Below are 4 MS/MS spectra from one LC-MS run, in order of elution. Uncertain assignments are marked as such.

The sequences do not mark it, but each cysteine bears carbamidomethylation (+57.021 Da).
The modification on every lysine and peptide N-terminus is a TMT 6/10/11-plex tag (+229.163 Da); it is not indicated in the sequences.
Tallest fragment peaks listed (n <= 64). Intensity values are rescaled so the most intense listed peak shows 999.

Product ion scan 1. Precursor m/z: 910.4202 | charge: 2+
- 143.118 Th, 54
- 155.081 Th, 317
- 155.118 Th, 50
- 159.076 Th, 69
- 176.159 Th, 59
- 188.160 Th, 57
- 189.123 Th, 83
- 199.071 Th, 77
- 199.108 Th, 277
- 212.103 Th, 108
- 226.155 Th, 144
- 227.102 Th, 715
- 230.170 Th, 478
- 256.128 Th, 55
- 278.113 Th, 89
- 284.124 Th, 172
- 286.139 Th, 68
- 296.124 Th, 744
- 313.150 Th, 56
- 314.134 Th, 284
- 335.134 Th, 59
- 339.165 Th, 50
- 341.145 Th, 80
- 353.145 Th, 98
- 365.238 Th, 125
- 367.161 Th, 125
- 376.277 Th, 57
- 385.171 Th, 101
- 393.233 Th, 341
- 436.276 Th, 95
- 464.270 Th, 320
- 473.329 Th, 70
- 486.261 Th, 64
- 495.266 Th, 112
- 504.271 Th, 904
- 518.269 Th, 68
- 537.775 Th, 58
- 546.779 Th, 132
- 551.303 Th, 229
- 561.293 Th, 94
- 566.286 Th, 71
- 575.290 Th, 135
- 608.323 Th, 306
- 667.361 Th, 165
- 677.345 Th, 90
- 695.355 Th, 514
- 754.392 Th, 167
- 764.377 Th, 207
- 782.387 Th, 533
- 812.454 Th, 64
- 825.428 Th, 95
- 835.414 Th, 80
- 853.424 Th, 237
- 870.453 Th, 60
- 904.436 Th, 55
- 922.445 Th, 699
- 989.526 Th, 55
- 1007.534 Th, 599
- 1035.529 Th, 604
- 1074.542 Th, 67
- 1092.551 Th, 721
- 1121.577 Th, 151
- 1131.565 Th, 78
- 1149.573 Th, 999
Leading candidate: YASGSSAS(+79.97)LGGPESAVA
Assignment confidence: 0.99
Alternative assignments: none
Mods: phosphorylation on S8 | Monoisotopic mass: 1818.8240 Da | Cleavages seen: 8 of 16
Peak identities:
- 143.118 Th, 54 = ?
- 155.081 Th, 317 = int(GP)
- 155.118 Th, 50 = ?
- 159.076 Th, 69 = int(AS)
- 176.159 Th, 59 = ?
- 188.160 Th, 57 = ?
- 189.123 Th, 83 = y2
- 199.071 Th, 77 = ?
- 199.108 Th, 277 = int(PE-CO)
- 212.103 Th, 108 = int(GGP)
- 226.155 Th, 144 = ?
- 227.102 Th, 715 = int(PE)
- 230.170 Th, 478 = tag ion
- 256.128 Th, 55 = ?
- 278.113 Th, 89 = ?
- 284.124 Th, 172 = int(GPE)
- 286.139 Th, 68 = ?
- 296.124 Th, 744 = int(PES-H2O)
- 313.150 Th, 56 = ?
- 314.134 Th, 284 = int(PES)
- 335.134 Th, 59 = ?
- 339.165 Th, 50 = ?
- 341.145 Th, 80 = int(GGPE)
- 353.145 Th, 98 = ?
- 365.238 Th, 125 = a1
- 367.161 Th, 125 = ?
- 376.277 Th, 57 = ?
- 385.171 Th, 101 = int(PESA)
- 393.233 Th, 341 = b1
- 436.276 Th, 95 = a2
- 464.270 Th, 320 = b2
- 473.329 Th, 70 = ?
- 486.261 Th, 64 = ?
- 495.266 Th, 112 = ?
- 504.271 Th, 904 = ?
- 518.269 Th, 68 = ?
- 537.775 Th, 58 = ?
- 546.779 Th, 132 = ?
- 551.303 Th, 229 = b3
- 561.293 Th, 94 = ?
- 566.286 Th, 71 = ?
- 575.290 Th, 135 = ?
- 608.323 Th, 306 = b4
- 667.361 Th, 165 = a5
- 677.345 Th, 90 = b5-H2O
- 695.355 Th, 514 = b5
- 754.392 Th, 167 = a6
- 764.377 Th, 207 = b6-H2O
- 782.387 Th, 533 = b6
- 812.454 Th, 64 = ?
- 825.428 Th, 95 = a7
- 835.414 Th, 80 = b7-H2O
- 853.424 Th, 237 = b7
- 870.453 Th, 60 = ?
- 904.436 Th, 55 = ?
- 922.445 Th, 699 = b8-H3PO4
- 989.526 Th, 55 = ?
- 1007.534 Th, 599 = ?
- 1035.529 Th, 604 = b9-H3PO4
- 1074.542 Th, 67 = ?
- 1092.551 Th, 721 = b10-H3PO4
- 1121.577 Th, 151 = ?
- 1131.565 Th, 78 = ?
- 1149.573 Th, 999 = b11-H3PO4

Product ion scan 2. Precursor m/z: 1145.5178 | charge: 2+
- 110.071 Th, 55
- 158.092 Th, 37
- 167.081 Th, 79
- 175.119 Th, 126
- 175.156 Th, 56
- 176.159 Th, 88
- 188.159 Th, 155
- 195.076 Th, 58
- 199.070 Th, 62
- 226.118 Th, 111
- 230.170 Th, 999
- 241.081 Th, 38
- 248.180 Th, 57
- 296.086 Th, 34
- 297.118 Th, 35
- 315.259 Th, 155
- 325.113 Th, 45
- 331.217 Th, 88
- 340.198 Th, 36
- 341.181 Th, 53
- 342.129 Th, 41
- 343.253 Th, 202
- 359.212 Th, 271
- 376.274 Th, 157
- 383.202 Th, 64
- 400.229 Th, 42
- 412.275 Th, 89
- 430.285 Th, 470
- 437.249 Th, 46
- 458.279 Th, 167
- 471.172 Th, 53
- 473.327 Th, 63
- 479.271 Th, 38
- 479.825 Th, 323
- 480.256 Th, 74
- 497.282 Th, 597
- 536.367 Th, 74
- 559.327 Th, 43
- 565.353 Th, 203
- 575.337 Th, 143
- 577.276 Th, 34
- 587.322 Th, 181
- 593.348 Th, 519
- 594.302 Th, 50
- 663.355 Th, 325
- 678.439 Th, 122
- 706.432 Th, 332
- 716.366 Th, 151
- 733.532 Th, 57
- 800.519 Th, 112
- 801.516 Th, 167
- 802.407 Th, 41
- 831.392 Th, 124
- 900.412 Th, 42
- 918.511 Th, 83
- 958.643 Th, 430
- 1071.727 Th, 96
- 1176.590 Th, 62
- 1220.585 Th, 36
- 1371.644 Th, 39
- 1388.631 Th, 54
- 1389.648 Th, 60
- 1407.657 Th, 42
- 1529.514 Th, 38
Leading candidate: ISYIPDEEVSS(+79.97)PS(+79.97)PPQR
Assignment confidence: 0.80
Alternative assignments: ISYIPDEEVS(+79.97)SPS(+79.97)PPQR, 0.15
The fragments leave the site open.
Peak identities for the first candidate:
- 110.071 Th, 55 = ?
- 158.092 Th, 37 = y1-NH3
- 167.081 Th, 79 = ?
- 175.119 Th, 126 = y1
- 175.156 Th, 56 = ?
- 176.159 Th, 88 = ?
- 188.159 Th, 155 = ?
- 195.076 Th, 58 = ?
- 199.070 Th, 62 = ?
- 226.118 Th, 111 = int(PQ)
- 230.170 Th, 999 = tag ion
- 241.081 Th, 38 = ?
- 248.180 Th, 57 = ?
- 296.086 Th, 34 = ?
- 297.118 Th, 35 = ?
- 315.259 Th, 155 = a1
- 325.113 Th, 45 = ?
- 331.217 Th, 88 = ?
- 340.198 Th, 36 = ?
- 341.181 Th, 53 = ?
- 342.129 Th, 41 = int(PDE)
- 343.253 Th, 202 = b1
- 359.212 Th, 271 = ?
- 376.274 Th, 157 = ?
- 383.202 Th, 64 = y3-NH3
- 400.229 Th, 42 = y3
- 412.275 Th, 89 = b2-H2O
- 430.285 Th, 470 = b2
- 437.249 Th, 46 = ?
- 458.279 Th, 167 = ?
- 471.172 Th, 53 = int(PDEE)
- 473.327 Th, 63 = ?
- 479.271 Th, 38 = y4-H2O
- 479.825 Th, 323 = ?
- 480.256 Th, 74 = y4-NH3
- 497.282 Th, 597 = y4
- 536.367 Th, 74 = ?
- 559.327 Th, 43 = ?
- 565.353 Th, 203 = a3
- 575.337 Th, 143 = b3-H2O
- 577.276 Th, 34 = ?
- 587.322 Th, 181 = ?
- 593.348 Th, 519 = b3
- 594.302 Th, 50 = ?
- 663.355 Th, 325 = y6-H3PO4
- 678.439 Th, 122 = a4
- 706.432 Th, 332 = b4
- 716.366 Th, 151 = ?
- 733.532 Th, 57 = ?
- 800.519 Th, 112 = ?
- 801.516 Th, 167 = ?
- 802.407 Th, 41 = ?
- 831.392 Th, 124 = ?
- 900.412 Th, 42 = ?
- 918.511 Th, 83 = b6
- 958.643 Th, 430 = ?
- 1071.727 Th, 96 = ?
- 1176.590 Th, 62 = b8
- 1220.585 Th, 36 = ?
- 1371.644 Th, 39 = ?
- 1388.631 Th, 54 = ?
- 1389.648 Th, 60 = ?
- 1407.657 Th, 42 = ?
- 1529.514 Th, 38 = ?

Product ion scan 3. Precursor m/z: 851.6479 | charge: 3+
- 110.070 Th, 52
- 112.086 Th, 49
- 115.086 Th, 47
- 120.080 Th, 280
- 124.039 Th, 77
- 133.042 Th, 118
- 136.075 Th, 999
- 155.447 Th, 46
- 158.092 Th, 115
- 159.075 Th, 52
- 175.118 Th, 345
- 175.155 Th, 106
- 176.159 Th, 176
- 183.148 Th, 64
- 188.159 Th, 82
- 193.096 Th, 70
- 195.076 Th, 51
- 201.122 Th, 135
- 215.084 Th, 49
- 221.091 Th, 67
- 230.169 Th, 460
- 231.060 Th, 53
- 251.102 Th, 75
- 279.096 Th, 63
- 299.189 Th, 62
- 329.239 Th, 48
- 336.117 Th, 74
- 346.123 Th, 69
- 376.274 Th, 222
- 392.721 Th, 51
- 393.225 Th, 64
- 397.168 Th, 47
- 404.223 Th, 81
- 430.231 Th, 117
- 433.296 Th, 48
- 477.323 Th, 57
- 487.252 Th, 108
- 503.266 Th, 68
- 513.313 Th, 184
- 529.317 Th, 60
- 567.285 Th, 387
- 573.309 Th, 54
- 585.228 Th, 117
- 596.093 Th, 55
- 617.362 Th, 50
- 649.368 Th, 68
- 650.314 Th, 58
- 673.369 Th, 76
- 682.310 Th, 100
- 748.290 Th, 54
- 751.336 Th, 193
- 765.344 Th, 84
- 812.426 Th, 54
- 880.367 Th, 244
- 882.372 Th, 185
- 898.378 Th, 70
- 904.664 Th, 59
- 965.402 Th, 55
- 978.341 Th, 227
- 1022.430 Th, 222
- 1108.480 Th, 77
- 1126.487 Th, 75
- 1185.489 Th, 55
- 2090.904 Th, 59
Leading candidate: S(+79.97)MGYDDLDYGM(+15.99)MS(+79.97)DYGTAR
Assignment confidence: 0.98
Alternative assignments: none
Mods: phosphorylation on S1, oxidation on M11 and phosphorylation on S13 | Monoisotopic mass: 2551.9187 Da | Cleavages seen: 8 of 18
Peak identities:
- 110.070 Th, 52 = ?
- 112.086 Th, 49 = imm R-NH3
- 115.086 Th, 47 = ?
- 120.080 Th, 280 = ?
- 124.039 Th, 77 = ?
- 133.042 Th, 118 = ?
- 136.075 Th, 999 = imm Y
- 155.447 Th, 46 = ?
- 158.092 Th, 115 = y1-NH3
- 159.075 Th, 52 = int(GT)
- 175.118 Th, 345 = y1
- 175.155 Th, 106 = ?
- 176.159 Th, 176 = ?
- 183.148 Th, 64 = ?
- 188.159 Th, 82 = ?
- 193.096 Th, 70 = int(GY-CO)
- 195.076 Th, 51 = ?
- 201.122 Th, 135 = ?
- 215.084 Th, 49 = ?
- 221.091 Th, 67 = int(GY)
- 230.169 Th, 460 = tag ion
- 231.060 Th, 53 = int(DD)
- 251.102 Th, 75 = int(YD-CO)
- 279.096 Th, 63 = int(YD)
- 299.189 Th, 62 = ?
- 329.239 Th, 48 = ?
- 336.117 Th, 74 = int(GYD)
- 346.123 Th, 69 = ?
- 376.274 Th, 222 = ?
- 392.721 Th, 51 = ?
- 393.225 Th, 64 = ?
- 397.168 Th, 47 = b1
- 404.223 Th, 81 = y4
- 430.231 Th, 117 = b2-H3PO4
- 433.296 Th, 48 = ?
- 477.323 Th, 57 = ?
- 487.252 Th, 108 = b3-H3PO4
- 503.266 Th, 68 = ?
- 513.313 Th, 184 = ?
- 529.317 Th, 60 = ?
- 567.285 Th, 387 = y5
- 573.309 Th, 54 = ?
- 585.228 Th, 117 = b3
- 596.093 Th, 55 = ?
- 617.362 Th, 50 = ?
- 649.368 Th, 68 = ?
- 650.314 Th, 58 = b4-H3PO4
- 673.369 Th, 76 = ?
- 682.310 Th, 100 = y6
- 748.290 Th, 54 = b4
- 751.336 Th, 193 = y7-H3PO4
- 765.344 Th, 84 = b5-H3PO4
- 812.426 Th, 54 = ?
- 880.367 Th, 244 = b6-H3PO4
- 882.372 Th, 185 = y8-H3PO4
- 898.378 Th, 70 = ?
- 904.664 Th, 59 = ?
- 965.402 Th, 55 = ?
- 978.341 Th, 227 = b6
- 1022.430 Th, 222 = ?
- 1108.480 Th, 77 = b8-H3PO4
- 1126.487 Th, 75 = ?
- 1185.489 Th, 55 = ?
- 2090.904 Th, 59 = ?

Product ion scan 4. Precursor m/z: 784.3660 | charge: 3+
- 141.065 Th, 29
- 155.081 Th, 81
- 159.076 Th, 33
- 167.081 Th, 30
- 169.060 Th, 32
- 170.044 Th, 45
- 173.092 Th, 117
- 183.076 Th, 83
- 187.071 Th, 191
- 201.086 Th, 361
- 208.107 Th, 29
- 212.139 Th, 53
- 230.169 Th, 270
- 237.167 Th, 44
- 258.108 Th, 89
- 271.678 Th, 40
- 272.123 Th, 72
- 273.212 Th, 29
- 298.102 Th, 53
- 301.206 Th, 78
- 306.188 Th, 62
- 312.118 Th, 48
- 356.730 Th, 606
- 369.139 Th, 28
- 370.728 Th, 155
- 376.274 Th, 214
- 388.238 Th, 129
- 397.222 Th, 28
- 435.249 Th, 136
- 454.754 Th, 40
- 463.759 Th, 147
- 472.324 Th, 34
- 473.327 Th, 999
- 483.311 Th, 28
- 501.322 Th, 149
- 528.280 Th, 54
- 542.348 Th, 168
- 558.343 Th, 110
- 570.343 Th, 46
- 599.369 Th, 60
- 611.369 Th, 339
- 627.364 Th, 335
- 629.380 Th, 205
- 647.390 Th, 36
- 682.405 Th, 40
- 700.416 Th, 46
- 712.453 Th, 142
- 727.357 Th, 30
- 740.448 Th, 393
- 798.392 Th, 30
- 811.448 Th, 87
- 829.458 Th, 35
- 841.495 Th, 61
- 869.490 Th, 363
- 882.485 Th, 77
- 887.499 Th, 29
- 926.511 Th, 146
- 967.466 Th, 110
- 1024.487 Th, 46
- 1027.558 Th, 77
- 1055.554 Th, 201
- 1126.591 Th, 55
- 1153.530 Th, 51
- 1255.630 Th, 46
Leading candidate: ASLGS(+79.97)LEGEAEAEASS(+79.97)PK
Assignment confidence: 0.99
Alternative assignments: none
Mods: phosphorylation on S5 and phosphorylation on S16 | Monoisotopic mass: 2350.0748 Da | Cleavages seen: 11 of 17 | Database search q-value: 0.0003
Peak identities:
- 141.065 Th, 29 = int(AS-H2O)
- 155.081 Th, 81 = ?
- 159.076 Th, 33 = int(AS)
- 167.081 Th, 30 = ?
- 169.060 Th, 32 = int(EG-H2O)
- 170.044 Th, 45 = ?
- 173.092 Th, 117 = int(EA-CO)
- 183.076 Th, 83 = int(EA-H2O)
- 187.071 Th, 191 = int(EG)
- 201.086 Th, 361 = int(EA)
- 208.107 Th, 29 = ?
- 212.139 Th, 53 = ?
- 230.169 Th, 270 = tag ion
- 237.167 Th, 44 = y2++
- 258.108 Th, 89 = int(GEA)
- 271.678 Th, 40 = y3-H3PO4++
- 272.123 Th, 72 = int(AEA)
- 273.212 Th, 29 = a1
- 298.102 Th, 53 = ?
- 301.206 Th, 78 = b1
- 306.188 Th, 62 = ?
- 312.118 Th, 48 = ?
- 356.730 Th, 606 = ?
- 369.139 Th, 28 = ?
- 370.728 Th, 155 = ?
- 376.274 Th, 214 = y1
- 388.238 Th, 129 = b2
- 397.222 Th, 28 = ?
- 435.249 Th, 136 = ?
- 454.754 Th, 40 = ?
- 463.759 Th, 147 = ?
- 472.324 Th, 34 = ?
- 473.327 Th, 999 = y2
- 483.311 Th, 28 = b3-H2O
- 501.322 Th, 149 = b3
- 528.280 Th, 54 = ?
- 542.348 Th, 168 = y3-H3PO4
- 558.343 Th, 110 = b4
- 570.343 Th, 46 = ?
- 599.369 Th, 60 = ?
- 611.369 Th, 339 = ?
- 627.364 Th, 335 = b5-H3PO4
- 629.380 Th, 205 = y4-H3PO4
- 647.390 Th, 36 = ?
- 682.405 Th, 40 = ?
- 700.416 Th, 46 = y5-H3PO4
- 712.453 Th, 142 = ?
- 727.357 Th, 30 = y4
- 740.448 Th, 393 = b6-H3PO4
- 798.392 Th, 30 = y5
- 811.448 Th, 87 = ?
- 829.458 Th, 35 = y6-H3PO4
- 841.495 Th, 61 = ?
- 869.490 Th, 363 = b7-H3PO4
- 882.485 Th, 77 = ?
- 887.499 Th, 29 = ?
- 926.511 Th, 146 = b8-H3PO4
- 967.466 Th, 110 = b7
- 1024.487 Th, 46 = b8
- 1027.558 Th, 77 = ?
- 1055.554 Th, 201 = b9-H3PO4
- 1126.591 Th, 55 = b10-H3PO4
- 1153.530 Th, 51 = b9
- 1255.630 Th, 46 = b11-H3PO4

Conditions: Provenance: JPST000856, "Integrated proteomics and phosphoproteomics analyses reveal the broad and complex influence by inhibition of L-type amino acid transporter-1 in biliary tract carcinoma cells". The sample was sourced from Homo sapiens. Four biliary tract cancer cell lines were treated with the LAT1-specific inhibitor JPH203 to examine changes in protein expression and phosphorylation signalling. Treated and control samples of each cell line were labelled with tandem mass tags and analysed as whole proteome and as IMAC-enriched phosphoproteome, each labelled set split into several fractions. Experimental condition: strain: KKU-213; material: biliary tract cancer cells; extract: IMAC phosphopeptide enrichment. The enzyme used for digestion was trypsin. Which instrument? Q Exactive.